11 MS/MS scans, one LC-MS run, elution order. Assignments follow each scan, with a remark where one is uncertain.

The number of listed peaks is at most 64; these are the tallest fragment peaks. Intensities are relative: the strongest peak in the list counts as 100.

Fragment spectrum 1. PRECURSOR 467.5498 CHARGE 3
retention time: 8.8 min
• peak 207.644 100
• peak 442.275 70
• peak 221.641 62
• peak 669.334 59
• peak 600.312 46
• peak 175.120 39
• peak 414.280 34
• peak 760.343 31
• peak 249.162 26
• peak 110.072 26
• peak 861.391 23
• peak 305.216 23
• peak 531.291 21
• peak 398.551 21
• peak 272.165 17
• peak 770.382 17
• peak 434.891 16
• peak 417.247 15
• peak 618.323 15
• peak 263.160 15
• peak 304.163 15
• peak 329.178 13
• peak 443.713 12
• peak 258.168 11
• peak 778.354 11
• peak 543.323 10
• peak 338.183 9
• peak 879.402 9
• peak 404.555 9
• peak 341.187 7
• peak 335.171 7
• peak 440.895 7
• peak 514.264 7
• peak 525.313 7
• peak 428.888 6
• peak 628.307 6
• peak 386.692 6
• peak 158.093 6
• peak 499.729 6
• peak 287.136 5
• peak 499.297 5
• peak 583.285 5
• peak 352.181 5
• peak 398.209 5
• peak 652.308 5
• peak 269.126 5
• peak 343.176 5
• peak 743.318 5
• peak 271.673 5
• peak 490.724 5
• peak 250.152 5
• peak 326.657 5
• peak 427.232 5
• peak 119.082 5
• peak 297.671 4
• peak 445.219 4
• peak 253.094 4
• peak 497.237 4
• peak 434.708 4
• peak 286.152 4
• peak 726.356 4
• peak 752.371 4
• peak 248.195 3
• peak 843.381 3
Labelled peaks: y1 +R 175.120; y2 +E 304.163; y3 +L 417.247; y4 +N 531.291; b1 +[TMTpro]-H 442.275; b1^2 221.641; b2 +T 543.323; b2^2 272.165; b3^2 +C[Carbamidomethyl] 352.181; y1-NH3 158.093; y2-H2O 286.152; y2-NH3 287.136; y4-NH3 514.264; y5-H3PO4 600.312; y6-H3PO4 760.343; y7-H3PO4 861.391; b2-H2O 525.313; b2-H2O^2 263.160; b3-H2O^2 343.176; b4-H3PO4^2 386.692; b5-H3PO4^2 443.713; a1 414.280; p-H3PO4^3 434.891; Imm-H 110.072; whole tag 305.216
Sequence: [TMTpro]-HTC[Carbamidomethyl]S[Phospho]NLER
Posterior probability: 0.95
Lower-ranked matches: [TMTpro]-HT[Phospho]C[Carbamidomethyl]SNLER (confidence 0.05)
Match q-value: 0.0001 | Order taken from the database: none

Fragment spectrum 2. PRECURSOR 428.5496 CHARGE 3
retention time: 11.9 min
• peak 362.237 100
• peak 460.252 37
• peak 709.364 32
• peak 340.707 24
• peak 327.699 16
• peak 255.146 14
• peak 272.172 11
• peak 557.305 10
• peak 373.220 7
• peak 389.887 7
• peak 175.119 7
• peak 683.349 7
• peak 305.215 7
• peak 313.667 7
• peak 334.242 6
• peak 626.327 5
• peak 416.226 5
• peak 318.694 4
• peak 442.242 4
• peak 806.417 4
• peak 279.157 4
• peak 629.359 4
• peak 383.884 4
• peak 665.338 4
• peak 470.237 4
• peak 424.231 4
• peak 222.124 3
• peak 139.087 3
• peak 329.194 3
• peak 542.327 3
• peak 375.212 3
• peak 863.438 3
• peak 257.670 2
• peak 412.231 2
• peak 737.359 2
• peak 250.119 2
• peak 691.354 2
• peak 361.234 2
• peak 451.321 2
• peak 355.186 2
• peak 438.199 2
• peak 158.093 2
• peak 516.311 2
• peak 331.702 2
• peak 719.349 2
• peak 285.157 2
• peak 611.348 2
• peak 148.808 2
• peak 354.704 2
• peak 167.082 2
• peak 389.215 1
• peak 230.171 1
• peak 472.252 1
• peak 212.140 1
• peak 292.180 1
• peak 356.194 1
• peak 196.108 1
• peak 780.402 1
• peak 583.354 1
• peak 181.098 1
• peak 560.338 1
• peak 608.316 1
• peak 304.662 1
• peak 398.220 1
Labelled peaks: y1 +R 175.119; y2 +P 272.172; y3 +T 373.220; y4 +S 460.252; y5 +P 557.305; y5^2 279.157; b1 +[TMTpro]-G 362.237; b3 +PT 560.338; y1-NH3 158.093; y2-NH3 255.146; y3-NH3 356.194; y4-H2O 442.242; y6-H3PO4 626.327; y6-H3PO4^2 313.667; b3-H2O 542.327; b4-H3PO4 629.359; a1 334.242; whole tag 305.215
Sequence: [TMTpro]-GPTS[Phospho]PSTPR
Posterior probability: 0.99
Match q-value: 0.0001 | Order taken from the database: P2-T3

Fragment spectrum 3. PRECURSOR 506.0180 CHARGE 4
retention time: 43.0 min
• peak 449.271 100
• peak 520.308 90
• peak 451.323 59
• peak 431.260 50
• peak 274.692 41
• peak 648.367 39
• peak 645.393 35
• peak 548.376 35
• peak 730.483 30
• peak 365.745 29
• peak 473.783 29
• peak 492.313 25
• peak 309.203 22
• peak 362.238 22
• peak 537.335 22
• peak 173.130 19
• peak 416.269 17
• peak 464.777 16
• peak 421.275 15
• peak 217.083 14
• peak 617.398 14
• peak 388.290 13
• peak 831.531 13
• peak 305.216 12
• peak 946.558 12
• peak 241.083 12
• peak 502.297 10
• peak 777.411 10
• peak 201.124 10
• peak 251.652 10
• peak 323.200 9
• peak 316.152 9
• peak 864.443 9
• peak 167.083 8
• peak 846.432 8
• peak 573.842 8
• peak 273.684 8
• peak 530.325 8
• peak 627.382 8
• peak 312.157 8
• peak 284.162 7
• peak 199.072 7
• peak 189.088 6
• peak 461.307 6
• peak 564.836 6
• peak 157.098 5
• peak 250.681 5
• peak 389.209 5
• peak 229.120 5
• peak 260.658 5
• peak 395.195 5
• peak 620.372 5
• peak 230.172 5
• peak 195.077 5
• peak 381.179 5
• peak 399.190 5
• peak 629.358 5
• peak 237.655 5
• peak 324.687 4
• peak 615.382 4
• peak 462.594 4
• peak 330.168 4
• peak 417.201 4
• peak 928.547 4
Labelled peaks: y1 +K[TMTpro] 451.323; y2 +P 548.376; y2^2 274.692; b1 +[TMTpro]-G 362.238; b2 +S 449.271; b3 +A 520.308; b4 +Q 648.367; b5 +E 777.411; b6 +S 864.443; y3-H3PO4 617.398; y3-H3PO4^2 309.203; y4-H3PO4 730.483; y4-H3PO4^2 365.745; y5-H3PO4 831.531; y5-H3PO4^2 416.269; y6-H3PO4 946.558; y6-H3PO4^2 473.783; y7-H3PO4^2 530.325; y8-H3PO4^2 573.842; b2-H2O 431.260; b3-H2O 502.297; b6-H2O 846.432; a2 421.275; a3 492.313; a4 620.372; int(SL-CO) 173.130; int(ES-CO) 189.088; int(ES-H2O) 199.072; int(SL) 201.124; int(ES) 217.083; int(LD) 229.120; int(ESL-H2O) 312.157; int(SLD) 316.152; int(ESL) 330.168; int(SLDT) 417.201; whole tag 305.216
Sequence: [TMTpro]-GSAQESLDTIS[Phospho]PK[TMTpro]
Posterior probability: 0.99
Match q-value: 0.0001 | Order taken from the database: L7-S11

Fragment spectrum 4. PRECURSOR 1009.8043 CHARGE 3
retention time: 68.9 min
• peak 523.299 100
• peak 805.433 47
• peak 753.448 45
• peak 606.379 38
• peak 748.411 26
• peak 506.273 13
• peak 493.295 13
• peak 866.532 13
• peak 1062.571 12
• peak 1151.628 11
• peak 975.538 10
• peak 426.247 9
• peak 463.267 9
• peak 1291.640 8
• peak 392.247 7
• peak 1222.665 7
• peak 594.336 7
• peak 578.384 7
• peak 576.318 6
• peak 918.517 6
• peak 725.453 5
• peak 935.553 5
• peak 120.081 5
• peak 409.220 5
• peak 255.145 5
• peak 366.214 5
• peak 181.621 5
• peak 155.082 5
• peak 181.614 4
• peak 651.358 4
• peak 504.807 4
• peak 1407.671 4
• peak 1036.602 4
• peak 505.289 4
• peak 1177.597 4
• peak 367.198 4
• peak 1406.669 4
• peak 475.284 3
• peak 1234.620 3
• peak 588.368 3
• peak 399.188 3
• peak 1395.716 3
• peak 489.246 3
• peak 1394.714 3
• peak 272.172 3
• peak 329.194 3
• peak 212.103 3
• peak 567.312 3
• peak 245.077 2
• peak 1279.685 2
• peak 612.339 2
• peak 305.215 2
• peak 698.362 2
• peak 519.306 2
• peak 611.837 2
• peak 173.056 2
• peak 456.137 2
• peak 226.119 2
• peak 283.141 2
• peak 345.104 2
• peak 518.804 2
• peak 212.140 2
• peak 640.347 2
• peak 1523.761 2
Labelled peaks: y2 +PR 272.172; y3 +G 329.194; y4 +P 426.247; y5 +P 523.299; y6 +A 594.336; y7 +G 651.358; y8 +P 748.411; y9 +G 805.433; y10 +L 918.517; y11 +G 975.538; y12 +S 1062.571; y13 +D 1177.597; y14 +G 1234.620; y15 +G 1291.640; y16 +D 1406.669; b1 +[TMTpro]-S 392.247; b2 +T 493.295; b3 +L 606.379; b4 +F 753.448; b5 +L 866.532; y2-NH3 255.145; y4-NH3 409.220; y5-NH3 506.273; b2-H2O 475.284; b3-H2O 588.368; b6-H3PO4 935.553; b7-H3PO4 1036.602; b8-H3PO4 1151.628; b9-H3PO4 1222.665; b10-H3PO4 1279.685; b11-H3PO4 1394.714; b12-H3PO4 1523.761; a3 578.384; a4 725.453; int(GP) 155.082; int(GD) 173.056; int(GPG) 212.103; int(PGA) 226.119; int(DE) 245.077; int(GPGA) 283.141; int(DGGD) 345.104; Imm-F 120.081; whole tag 305.215; b11-H3PO4 M+1 1395.716; y16 M+1 1407.671
Sequence: [TMTpro]-STLFLS[Phospho]TDAGDEDGGDSGLGPGAPPGPR
Posterior probability: 0.85
Lower-ranked matches: [TMTpro]-STLFLST[Phospho]DAGDEDGGDSGLGPGAPPGPR (confidence 0.15)
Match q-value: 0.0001 | Order taken from the database: S6-E12, P27-R28

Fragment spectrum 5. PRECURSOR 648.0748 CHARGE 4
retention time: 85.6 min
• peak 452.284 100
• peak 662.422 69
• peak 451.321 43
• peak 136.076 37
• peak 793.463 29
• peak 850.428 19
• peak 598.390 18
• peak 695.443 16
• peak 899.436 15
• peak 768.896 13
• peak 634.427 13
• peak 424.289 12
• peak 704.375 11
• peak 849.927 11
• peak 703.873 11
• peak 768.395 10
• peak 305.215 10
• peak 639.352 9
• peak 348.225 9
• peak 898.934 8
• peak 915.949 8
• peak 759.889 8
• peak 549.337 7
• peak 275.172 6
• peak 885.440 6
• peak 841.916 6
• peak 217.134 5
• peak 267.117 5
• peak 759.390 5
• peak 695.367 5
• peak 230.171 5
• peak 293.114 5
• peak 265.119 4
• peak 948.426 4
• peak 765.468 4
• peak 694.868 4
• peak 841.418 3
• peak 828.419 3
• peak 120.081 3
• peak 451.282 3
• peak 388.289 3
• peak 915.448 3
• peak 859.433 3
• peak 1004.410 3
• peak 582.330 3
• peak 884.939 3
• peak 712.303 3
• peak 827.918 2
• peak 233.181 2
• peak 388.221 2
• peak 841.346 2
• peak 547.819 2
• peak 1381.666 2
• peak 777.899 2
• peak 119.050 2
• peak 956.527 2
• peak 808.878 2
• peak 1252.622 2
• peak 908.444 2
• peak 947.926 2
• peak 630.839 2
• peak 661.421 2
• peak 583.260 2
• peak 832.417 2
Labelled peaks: y1 +K[TMTpro] 451.321; y2 +F 598.390; y3 +P 695.443; y3^2 348.225; y6^2 +REN 547.819; b1 +[TMTpro]-F 452.284; b2 +P 549.337; b3 +L 662.422; b4 +M 793.463; b5 +Y 956.527; b12^2 947.926; y7-H3PO4^2 582.330; y8-H3PO4^2 639.352; y9-H3PO4^2 703.873; y10-H3PO4^2 768.395; y11-H3PO4^2 849.927; y12-H3PO4^2 915.448; b11-H3PO4^2 841.916; b12-H3PO4^2 898.934; a1 424.289; a3 634.427; a4 765.468; int(YE-CO) 265.119; int(YE) 293.114; Imm-F 120.081; Imm-Y 136.076; whole tag 305.215; y9-H3PO4^2 M+1 704.375; y10-H3PO4^2 M+1 768.896; y11-H3PO4^2 M+1 850.428; b12-H3PO4^2 M+1 899.436
Sequence: [TMTpro]-FPLMYEENS[Phospho]RENPFK[TMTpro]
Posterior probability: 0.99
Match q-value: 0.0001 | Order taken from the database: E6-S9, R10-N12

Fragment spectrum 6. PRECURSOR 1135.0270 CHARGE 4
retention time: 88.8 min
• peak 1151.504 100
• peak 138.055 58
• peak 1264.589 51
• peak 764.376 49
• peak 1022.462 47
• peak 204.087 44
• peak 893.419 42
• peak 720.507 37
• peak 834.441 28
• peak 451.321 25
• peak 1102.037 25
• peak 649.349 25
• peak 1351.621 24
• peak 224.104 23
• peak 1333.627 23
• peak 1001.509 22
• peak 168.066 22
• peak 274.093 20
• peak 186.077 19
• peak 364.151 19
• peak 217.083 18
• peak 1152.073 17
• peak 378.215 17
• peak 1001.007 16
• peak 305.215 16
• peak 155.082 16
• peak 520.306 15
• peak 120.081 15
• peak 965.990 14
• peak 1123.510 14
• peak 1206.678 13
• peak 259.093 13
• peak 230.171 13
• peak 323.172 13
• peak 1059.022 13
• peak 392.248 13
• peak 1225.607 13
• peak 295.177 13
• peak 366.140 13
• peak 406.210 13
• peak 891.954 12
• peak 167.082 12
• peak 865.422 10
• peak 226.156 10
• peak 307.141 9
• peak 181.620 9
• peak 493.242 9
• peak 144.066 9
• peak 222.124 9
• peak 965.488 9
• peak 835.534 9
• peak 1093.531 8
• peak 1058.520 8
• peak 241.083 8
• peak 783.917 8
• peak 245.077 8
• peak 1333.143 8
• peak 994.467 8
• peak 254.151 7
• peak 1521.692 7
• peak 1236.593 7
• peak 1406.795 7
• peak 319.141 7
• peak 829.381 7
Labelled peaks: y1 +K[TMTpro] 451.321; y3 +LR 720.507; y4 +D 835.534; y7 +NQE 1206.678; y9 +SL 1406.795; y10^2 +C[Carbamidomethyl] 783.917; y11^2 +T 834.441; y12^2 +D 891.954; y13^2 +F 965.488; y14^2 +A 1001.007; y15^2 +D 1058.520; y16^2 +S 1102.037; y20^2 1333.143; b1 +[TMTpro]-S 392.248; b2 +Q 520.306; b3 +E 649.349; b4 +D 764.376; b5 +E 893.419; b6 +E 1022.462; b7 +E 1151.504; b8 +I 1264.589; b9 +S 1351.621; y16-NH3^2 1093.531; b11-H3PO4 1521.692; a5 865.422; a6 994.467; a7 1123.510; a8 1236.593; int(PG) 155.082; int(SE) 217.083; int(EE-H2O) 241.083; int(ED) 245.077; int(PGV) 254.151; int(EE) 259.093; int(SEF) 364.151; Imm-F 120.081; whole tag 305.215; y13^2 M+1 965.990; y14^2 M+1 1001.509; y15^2 M+1 1059.022
Sequence: [TMTpro]-SQEDEEEISTS[Phospho]PGVSEFVSDAFDTC[Carbamidomethyl]SLNQEDLRK[TMTpro]
Posterior probability: 0.90
Order taken from the database: T10-V14, S15-V18, S26-L27, N28-E30, L32-R33

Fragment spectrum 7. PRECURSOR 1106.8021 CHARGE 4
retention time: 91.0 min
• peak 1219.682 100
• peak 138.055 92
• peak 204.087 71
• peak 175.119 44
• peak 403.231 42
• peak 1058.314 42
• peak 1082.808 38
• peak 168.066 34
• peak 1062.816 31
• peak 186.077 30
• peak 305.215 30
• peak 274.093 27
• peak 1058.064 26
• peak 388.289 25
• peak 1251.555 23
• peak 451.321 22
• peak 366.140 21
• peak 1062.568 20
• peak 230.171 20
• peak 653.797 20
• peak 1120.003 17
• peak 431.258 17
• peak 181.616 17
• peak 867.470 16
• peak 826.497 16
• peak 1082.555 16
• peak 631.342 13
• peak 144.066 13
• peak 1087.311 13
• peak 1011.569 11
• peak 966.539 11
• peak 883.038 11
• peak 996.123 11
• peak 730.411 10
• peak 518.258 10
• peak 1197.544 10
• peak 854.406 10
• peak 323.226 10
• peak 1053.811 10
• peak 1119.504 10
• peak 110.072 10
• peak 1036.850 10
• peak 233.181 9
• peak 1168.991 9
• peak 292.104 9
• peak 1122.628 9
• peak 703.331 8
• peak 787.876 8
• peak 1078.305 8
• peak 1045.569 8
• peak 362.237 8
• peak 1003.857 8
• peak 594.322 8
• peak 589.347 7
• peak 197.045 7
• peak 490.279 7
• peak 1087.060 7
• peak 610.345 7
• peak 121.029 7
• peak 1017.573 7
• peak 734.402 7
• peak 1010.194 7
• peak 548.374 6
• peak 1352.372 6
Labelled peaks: y1 +R 175.119; y3 +ID 403.231; y4 +D 518.258; y5 +I 631.342; y6 +V 730.411; y7 +H 867.470; y8 +V 966.539; y10 +GV 1122.628; y11 +P 1219.682; y11^2 610.345; y12^2 +K[TMTpro] 826.497; y13^2 +L 883.038; y15^2 +LI 996.123; b1 +[TMTpro]-G 362.237; b2-H3PO4 431.258; b3-H3PO4 594.322; b5-H3PO4 854.406; b8-H3PO4 1197.544; int(PGVVH) 490.279; int(PGVVHV) 589.347; Imm-H 110.072; whole tag 305.215
Sequence: [TMTpro]-GS[Phospho]YMEVEDNRS[Phospho]QVETEDLILK[TMTpro]PGVVHVIDIDR
Posterior probability: 0.70
Lower-ranked matches: [TMTpro]-GS[Phospho]YMEVEDNRSQVET[Phospho]EDLILK[TMTpro]PGVVHVIDIDR (confidence 0.30)

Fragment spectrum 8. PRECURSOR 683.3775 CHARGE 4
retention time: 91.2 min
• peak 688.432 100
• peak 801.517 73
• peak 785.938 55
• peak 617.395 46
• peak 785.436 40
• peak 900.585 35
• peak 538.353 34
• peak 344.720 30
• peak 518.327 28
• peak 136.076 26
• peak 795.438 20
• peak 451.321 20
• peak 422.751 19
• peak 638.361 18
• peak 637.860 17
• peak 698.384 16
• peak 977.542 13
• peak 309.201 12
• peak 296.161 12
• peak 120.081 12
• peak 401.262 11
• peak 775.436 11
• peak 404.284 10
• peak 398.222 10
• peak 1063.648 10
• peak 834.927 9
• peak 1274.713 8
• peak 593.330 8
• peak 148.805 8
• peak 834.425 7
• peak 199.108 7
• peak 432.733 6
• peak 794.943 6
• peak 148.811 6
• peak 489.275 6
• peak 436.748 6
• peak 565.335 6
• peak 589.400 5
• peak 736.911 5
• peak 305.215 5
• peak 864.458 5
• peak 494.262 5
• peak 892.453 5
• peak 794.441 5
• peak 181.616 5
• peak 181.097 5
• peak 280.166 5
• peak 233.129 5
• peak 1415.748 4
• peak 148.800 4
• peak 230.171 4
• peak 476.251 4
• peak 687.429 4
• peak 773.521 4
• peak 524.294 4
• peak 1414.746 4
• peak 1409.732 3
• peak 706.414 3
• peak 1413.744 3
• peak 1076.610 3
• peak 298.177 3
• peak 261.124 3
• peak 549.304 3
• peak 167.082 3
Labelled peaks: y1 +K[TMTpro] 451.321; y2 +S 538.353; y3 +C[Carbamidomethyl] 698.384; y4 +P 795.438; y4^2 398.222; y12^2 834.425; b1 +[TMTpro]-V 404.284; b2 +N 518.327; b3 +V 617.395; b4 +A 688.432; b5 +L 801.517; b6 +V 900.585; b7 +Y 1063.648; y5-H3PO4 864.458; y5-H3PO4^2 432.733; y6-H3PO4 977.542; y6-H3PO4^2 489.275; y7-H3PO4 1076.610; y9-H3PO4 1274.713; y9-H3PO4^2 637.860; y11-H3PO4^2 736.911; y12-H3PO4^2 785.436; a3 589.400; a5 773.521; int(PT-H2O) 181.097; int(PT) 199.108; int(YP-CO) 233.129; int(YP) 261.124; int(PTV-H2O) 280.166; int(PPT) 296.161; int(PTV) 298.177; int(PPTPT) 494.262; int(PPTPTV) 593.330; Imm-Y 136.076; whole tag 305.215; y9-H3PO4^2 M+1 638.361; y12-H3PO4^2 M+1 785.938; y12^2 M+1 834.927
Sequence: [TMTpro]-VNVALVYPPTPTVIS[Phospho]PC[Carbamidomethyl]SK[TMTpro]
Posterior probability: 0.99
Order taken from the database: P8-S15

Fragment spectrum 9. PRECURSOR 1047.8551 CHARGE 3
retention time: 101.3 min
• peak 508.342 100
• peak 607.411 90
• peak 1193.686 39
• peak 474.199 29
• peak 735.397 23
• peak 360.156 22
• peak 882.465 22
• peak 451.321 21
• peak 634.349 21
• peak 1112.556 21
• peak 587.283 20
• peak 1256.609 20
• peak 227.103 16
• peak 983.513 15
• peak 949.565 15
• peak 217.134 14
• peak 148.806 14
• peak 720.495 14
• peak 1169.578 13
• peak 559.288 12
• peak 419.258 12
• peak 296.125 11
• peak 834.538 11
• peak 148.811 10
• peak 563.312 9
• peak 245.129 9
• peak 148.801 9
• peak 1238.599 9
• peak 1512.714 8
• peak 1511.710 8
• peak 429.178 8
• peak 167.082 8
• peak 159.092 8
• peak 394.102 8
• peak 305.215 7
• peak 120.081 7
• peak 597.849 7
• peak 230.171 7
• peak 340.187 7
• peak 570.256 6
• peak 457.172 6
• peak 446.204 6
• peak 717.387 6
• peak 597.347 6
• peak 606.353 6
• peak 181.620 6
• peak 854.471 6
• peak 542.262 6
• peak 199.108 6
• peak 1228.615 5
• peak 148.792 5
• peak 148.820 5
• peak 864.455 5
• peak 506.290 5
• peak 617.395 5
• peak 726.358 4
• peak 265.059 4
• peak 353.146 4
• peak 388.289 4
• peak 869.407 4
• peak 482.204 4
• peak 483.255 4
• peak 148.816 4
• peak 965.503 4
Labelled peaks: y1 +K[TMTpro] 451.321; y2 +G 508.342; y3 +V 607.411; y4 +I 720.495; y5 +N 834.538; y6 +D 949.565; y8 +PF 1193.686; y8^2 597.347; b1 +[TMTpro]-N 419.258; b2 +S 506.290; b3 +G 563.312; b4 +A 634.349; b5 +T 735.397; b6 +F 882.465; b7 +T 983.513; b8 +E 1112.556; b9 +G 1169.578; b10 +S 1256.609; b5-H2O 717.387; b6-H2O 864.455; b7-H2O 965.503; b10-H2O 1238.599; b12-H3PO4 1511.710; a4 606.353; a6 854.471; a10 1228.615; int(PE-CO) 199.108; int(PF-CO) 217.134; int(PE) 227.103; int(PF) 245.129; int(S[Phospho]P) 265.059; int(PEL) 340.187; int(PFD) 360.156; int(S[Phospho]PE) 394.102; int(PFDN) 474.199; int(PFDNI) 587.283; Imm-F 120.081; Imm-W 159.092; whole tag 305.215; y8^2 M+1 597.849; b12-H3PO4 M+1 1512.714
Sequence: [TMTpro]-NSGATFTEGSWS[Phospho]PELPFDNIVGK[TMTpro]
Posterior probability: 0.98
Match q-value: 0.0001 | Order taken from the database: W11-L15, P16-F17

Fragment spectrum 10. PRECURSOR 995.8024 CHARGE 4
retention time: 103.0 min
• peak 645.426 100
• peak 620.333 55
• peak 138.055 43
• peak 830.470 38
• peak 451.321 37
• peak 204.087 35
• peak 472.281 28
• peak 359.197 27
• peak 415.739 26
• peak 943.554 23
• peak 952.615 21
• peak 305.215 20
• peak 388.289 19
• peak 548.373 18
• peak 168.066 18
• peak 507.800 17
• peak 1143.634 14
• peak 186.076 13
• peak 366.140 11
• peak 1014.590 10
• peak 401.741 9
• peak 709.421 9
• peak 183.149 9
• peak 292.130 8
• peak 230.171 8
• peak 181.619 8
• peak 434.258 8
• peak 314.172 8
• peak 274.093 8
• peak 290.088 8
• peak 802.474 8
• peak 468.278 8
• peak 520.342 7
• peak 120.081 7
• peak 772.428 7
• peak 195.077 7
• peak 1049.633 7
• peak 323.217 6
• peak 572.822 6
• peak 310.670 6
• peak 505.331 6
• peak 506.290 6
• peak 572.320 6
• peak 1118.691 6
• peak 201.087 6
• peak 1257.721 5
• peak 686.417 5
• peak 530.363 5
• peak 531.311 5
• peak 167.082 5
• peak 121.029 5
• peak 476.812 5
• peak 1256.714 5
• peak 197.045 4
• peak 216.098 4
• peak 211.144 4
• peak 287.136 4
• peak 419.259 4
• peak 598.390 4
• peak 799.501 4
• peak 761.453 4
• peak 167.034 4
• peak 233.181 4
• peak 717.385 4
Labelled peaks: y1 +K[TMTpro] 451.321; y2 +P 548.373; y3 +P 645.426; y3^2 323.217; y6 +PPL 952.615; y6^2 476.812; b1 +[TMTpro]-N 419.259; b2 +S 506.290; b3 +N 620.333; b4 +P 717.385; b5 +I 830.470; b6 +I 943.554; b7 +A 1014.590; b8 +E 1143.634; b9 +L 1256.714; y2-H2O 530.363; y8-H3PO4 1118.691; a5 802.474; int(PI-CO) 183.149; int(AE) 201.087; int(PI) 211.144; int(SQ) 216.098; int(SQA) 287.136; int(IAE) 314.172; int(SK[TMTpro]) 520.342; whole tag 305.215; b9 M+1 1257.721
Sequence: [TMTpro]-NSNPIIAELSQAMNSGTVLSK[TMTpro]PS[Phospho]PPLPPK[TMTpro]
Posterior probability: 0.75
Lower-ranked matches: [TMTpro]-NSNPIIAELSQAMNS[Phospho]GTVLSK[TMTpro]PSPPLPPK[TMTpro] (confidence 0.05); [TMTpro]-NSNPIIAELS[Phospho]QAMNSGTVLSK[TMTpro]PSPPLPPK[TMTpro] (confidence 0.05)

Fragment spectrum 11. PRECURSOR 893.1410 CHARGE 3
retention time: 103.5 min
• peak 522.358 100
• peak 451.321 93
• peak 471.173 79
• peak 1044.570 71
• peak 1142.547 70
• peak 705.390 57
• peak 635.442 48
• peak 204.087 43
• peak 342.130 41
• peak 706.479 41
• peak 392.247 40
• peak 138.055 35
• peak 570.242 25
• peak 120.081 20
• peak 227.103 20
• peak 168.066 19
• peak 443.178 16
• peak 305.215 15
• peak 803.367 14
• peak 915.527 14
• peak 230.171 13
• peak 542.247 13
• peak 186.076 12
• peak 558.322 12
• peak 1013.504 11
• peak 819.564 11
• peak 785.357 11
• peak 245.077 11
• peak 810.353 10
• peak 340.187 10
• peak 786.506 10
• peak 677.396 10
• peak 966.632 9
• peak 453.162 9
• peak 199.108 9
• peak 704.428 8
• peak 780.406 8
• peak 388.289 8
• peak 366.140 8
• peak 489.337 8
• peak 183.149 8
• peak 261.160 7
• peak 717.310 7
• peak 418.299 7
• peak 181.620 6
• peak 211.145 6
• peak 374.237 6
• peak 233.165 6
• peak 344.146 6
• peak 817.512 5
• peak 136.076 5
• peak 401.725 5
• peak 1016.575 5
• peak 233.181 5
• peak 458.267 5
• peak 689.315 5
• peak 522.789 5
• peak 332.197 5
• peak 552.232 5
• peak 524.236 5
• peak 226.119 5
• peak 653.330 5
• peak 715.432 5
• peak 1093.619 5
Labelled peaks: y1 +K[TMTpro] 451.321; y2 +A 522.358; y3 +I 635.442; y4 +A 706.479; y5 +L 819.564; y6 +F 966.632; b1 +[TMTpro]-S 392.247; b4 +PS[Phospho]F 803.367; b6 +PL 1013.504; b7 +E 1142.547; b3-H3PO4 558.322; b4-H3PO4 705.390; b4-H2O 785.357; b6-H3PO4 915.527; b7-H3PO4 1044.570; int(PL-CO) 183.149; int(EP-CO) 199.108; int(PL) 211.145; int(EP) 227.103; int(FL-CO) 233.165; int(ED) 245.077; int(FL) 261.160; int(FLA) 332.197; int(PLE) 340.187; int(PED) 342.130; int(DEV) 344.146; int(EPED) 471.173; int(PEDEV) 570.242; int(PEDEVF) 717.310; Imm-F 120.081; whole tag 305.215
Sequence: [TMTpro]-SPS[Phospho]FPLEPEDEVFLAIAK[TMTpro]
Posterior probability: 0.85
Lower-ranked matches: [TMTpro]-S[Phospho]PSFPLEPEDEVFLAIAK[TMTpro] (confidence 0.15)
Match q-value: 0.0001 | Order taken from the database: P2-F4, P5-L6, P8-V12

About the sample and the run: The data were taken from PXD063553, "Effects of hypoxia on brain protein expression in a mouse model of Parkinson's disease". The sample was sourced from Mus musculus. Substantia nigra lysed in urea/SDS EPPS buffer, reduced, alkylated, SP3 cleanup, Lys-C/trypsin digestion, TMTpro labelling and pooling; Fe-NTA phosphopeptide enrichment, flow-through for total proteome with basic reversed-phase fractionation; Orbitrap Fusion Lumos/Eclipse LC-MS/MS. Sample details: strain: C57BL/6J; material: substantia nigra; extract: phosphopeptide enrichment (Fe-NTA); method: TMTpro multiplex, Orbitrap LC-MS/MS; mixed conditions: alpha-synuclein monomer or preformed fibril injection, normoxia (21% oxygen) or hypoxia (11% oxygen). The digestion used trypsin. The spectra were recorded with HCD fragmentation.